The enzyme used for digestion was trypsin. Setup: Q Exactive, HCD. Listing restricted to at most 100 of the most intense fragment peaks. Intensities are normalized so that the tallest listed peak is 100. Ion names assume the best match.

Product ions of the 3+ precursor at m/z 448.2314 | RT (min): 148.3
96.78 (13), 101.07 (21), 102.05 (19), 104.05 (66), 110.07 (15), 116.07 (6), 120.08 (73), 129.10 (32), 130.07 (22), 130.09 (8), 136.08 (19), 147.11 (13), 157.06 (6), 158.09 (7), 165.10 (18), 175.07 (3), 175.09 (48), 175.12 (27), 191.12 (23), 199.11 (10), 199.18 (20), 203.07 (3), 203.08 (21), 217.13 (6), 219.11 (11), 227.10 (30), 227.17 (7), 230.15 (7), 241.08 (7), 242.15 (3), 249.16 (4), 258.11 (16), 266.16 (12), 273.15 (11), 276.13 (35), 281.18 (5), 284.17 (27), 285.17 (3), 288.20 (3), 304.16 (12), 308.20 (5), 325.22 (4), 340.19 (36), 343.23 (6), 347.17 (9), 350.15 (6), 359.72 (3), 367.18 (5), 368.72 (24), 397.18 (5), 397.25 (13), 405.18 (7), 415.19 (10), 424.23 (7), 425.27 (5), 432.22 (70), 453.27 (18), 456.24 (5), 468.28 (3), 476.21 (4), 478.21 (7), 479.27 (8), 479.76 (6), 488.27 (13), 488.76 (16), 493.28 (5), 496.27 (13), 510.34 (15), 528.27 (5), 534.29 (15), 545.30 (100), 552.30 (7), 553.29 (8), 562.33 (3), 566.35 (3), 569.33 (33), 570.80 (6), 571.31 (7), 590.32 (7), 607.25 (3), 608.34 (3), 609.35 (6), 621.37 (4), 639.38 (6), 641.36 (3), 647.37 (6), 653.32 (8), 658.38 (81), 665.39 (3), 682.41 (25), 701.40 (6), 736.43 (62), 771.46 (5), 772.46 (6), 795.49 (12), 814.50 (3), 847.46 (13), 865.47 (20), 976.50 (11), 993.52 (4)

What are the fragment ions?
147.11 is y1; 284.17 is y2; 397.25 is y3; 510.34 is y4; 639.38 is y5; 736.43 is y6; 368.72 is y6^2; 865.47 is y7; 993.52 is y8; 570.80 is y9^2; 203.08 is b2; 350.15 is b3; 478.21 is b4; 607.25 is b5; 129.10 is y1-H2O; 130.09 is y1-NH3; 266.16 is y2-H2O; 621.37 is y5-H2O; 359.72 is y6-H2O^2; 847.46 is y7-H2O; 424.23 is y7-H2O^2; 976.50 is y8-NH3; 488.27 is y8-H2O^2; 488.76 is y8-NH3^2; 175.09 is a2; 340.19 is PEL internal; 347.17 is AFQ internal; 405.18 is FQE internal; 453.27 is PELL internal; 476.21 is AFQE internal; 590.32 is PELLH internal; 101.07 is imm Q; 102.05 is imm E; 104.05 is imm M; 110.07 is imm H; 120.08 is imm F; 571.31 is y9^2+i

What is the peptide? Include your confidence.
* MAFQEPELLHK [firm]

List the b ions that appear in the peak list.
b2, b3, b4 and b5.